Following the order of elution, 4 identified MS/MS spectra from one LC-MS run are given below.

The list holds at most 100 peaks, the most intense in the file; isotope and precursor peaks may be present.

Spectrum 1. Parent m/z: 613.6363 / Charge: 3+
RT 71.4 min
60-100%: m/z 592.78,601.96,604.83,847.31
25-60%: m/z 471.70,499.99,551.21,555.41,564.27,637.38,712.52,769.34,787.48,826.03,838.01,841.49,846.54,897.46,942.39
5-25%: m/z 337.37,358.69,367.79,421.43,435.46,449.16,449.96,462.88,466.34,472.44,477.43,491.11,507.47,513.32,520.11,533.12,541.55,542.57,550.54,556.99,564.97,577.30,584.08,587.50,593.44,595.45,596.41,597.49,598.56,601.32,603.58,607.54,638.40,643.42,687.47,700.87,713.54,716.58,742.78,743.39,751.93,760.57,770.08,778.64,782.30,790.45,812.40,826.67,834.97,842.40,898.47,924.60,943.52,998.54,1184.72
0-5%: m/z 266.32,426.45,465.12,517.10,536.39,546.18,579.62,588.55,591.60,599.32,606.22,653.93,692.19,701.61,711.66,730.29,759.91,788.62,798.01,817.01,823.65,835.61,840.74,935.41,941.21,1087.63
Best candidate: AVIHDTPYTEDMEALK[Label:13C(6)]
Conf.: high
Other candidates: none
Matched peaks:
337.37	y3
466.34	y4
471.70	y8 2+
499.99	b9 2+
536.39	b5
555.41	b10-H2O 2+
564.27	b10 2+
597.49	y5
598.56	y5 iso1
601.96	y10 2+
637.38	b6
638.40	b6 iso1
687.47	b12 2+
712.52	y6
713.54	y6 iso1
751.93	b13 2+
778.64	y13 2+ or b14-H2O 2+
787.48	b14 2+
826.03	y14-H2O 2+
834.97	y14 2+ or b15-H2O 2+
841.49	y7
842.40	y7 iso1
897.46	b8
898.47	b8 iso1
942.39	y8
943.52	y8 iso1
998.54	b9

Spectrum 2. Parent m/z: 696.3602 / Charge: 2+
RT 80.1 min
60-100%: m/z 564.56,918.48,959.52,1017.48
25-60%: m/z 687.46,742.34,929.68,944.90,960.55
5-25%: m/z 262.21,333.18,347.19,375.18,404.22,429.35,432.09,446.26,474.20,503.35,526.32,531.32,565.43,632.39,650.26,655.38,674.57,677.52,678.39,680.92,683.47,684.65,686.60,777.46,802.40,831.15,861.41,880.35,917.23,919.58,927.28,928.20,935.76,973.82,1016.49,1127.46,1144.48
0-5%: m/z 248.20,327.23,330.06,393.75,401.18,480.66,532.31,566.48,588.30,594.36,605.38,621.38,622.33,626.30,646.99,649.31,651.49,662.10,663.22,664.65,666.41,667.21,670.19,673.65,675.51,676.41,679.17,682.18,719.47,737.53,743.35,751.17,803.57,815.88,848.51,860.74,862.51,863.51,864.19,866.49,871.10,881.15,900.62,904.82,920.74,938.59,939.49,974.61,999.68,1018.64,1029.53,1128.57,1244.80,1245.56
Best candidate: FGGIVGLSEYDTK[Label:13C(6)]
Conf.: high
Other candidates: none
Matched peaks:
262.21	b3
347.19	a4
375.18	b4
446.26	a5
474.20	b5
531.32	b6
626.30	b7-H2O
687.46	prec-H2O 2+
861.41	y7
862.51	y7 iso1
918.48	y8
919.58	y8 iso1
1017.48	y9
1018.64	y9 iso1

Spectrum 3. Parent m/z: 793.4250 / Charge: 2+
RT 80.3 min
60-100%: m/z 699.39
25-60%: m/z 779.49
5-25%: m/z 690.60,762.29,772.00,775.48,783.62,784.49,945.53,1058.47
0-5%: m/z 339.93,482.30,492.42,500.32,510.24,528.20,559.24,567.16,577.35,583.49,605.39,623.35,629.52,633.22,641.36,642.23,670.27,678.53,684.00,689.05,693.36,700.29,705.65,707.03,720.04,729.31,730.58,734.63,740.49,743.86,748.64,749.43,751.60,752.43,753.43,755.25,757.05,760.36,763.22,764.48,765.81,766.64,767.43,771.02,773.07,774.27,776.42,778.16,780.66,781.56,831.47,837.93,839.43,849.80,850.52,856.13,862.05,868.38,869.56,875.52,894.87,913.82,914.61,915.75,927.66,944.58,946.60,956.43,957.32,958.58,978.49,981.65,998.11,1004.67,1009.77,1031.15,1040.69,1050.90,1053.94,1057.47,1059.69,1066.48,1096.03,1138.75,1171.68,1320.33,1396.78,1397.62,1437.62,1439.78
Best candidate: TSPEIINTTYEALK[Label:13C(6)]
Conf.: high
Other candidates: none
Matched peaks:
510.24	b5-H2O
528.20	b5
623.35	b6-H2O
641.36	b6
642.23	b6 iso1
690.60	y12-H2O 2+
699.39	y12 2+
755.25	b7
784.49	prec-H2O 2+
831.47	y7
945.53	y8
946.60	y8 iso1
1058.47	y9
1171.68	y10

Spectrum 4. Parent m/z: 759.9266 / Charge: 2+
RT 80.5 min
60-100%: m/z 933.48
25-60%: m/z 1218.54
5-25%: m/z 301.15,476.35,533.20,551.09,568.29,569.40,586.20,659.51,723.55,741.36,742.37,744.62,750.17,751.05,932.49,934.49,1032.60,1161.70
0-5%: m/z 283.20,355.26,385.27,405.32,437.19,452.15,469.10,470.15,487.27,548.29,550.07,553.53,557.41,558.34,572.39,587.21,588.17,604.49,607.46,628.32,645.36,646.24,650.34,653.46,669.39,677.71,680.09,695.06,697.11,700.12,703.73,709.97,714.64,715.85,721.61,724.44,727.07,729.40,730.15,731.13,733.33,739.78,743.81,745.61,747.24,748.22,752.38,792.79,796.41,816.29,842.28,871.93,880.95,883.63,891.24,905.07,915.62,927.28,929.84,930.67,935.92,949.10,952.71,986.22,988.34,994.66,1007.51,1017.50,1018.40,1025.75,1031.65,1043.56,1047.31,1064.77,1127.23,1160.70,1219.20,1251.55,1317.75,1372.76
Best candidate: NSVGEVPILQSEIK[Label:13C(6)]
Conf.: fairly high
Other candidates: none
Matched peaks:
283.20	b3-H2O
301.15	b3
469.10	b5-H2O
470.15	b5-NH3
487.27	b5
568.29	b6-H2O
586.20	b6
587.21	b6 iso1
659.51	y12 2+
723.55	y6
724.44	y6 iso1
751.05	prec-H2O 2+
796.41	b8
915.62	y8-H2O
933.48	y8
934.49	y8 iso1
1032.60	y9
1161.70	y10
1218.54	y11

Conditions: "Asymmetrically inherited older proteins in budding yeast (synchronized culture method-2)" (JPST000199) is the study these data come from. Organism of origin: Saccharomyces cerevisiae. Sample conditions: run type: fraction series; material: daughter cells; time: one synchronized cell cycle from virgin G1 cells; fraction: 4. Proteins were digested with trypsin. The instrument used was LTQ Orbitrap. Fragment tolerance: 0.5 m/z.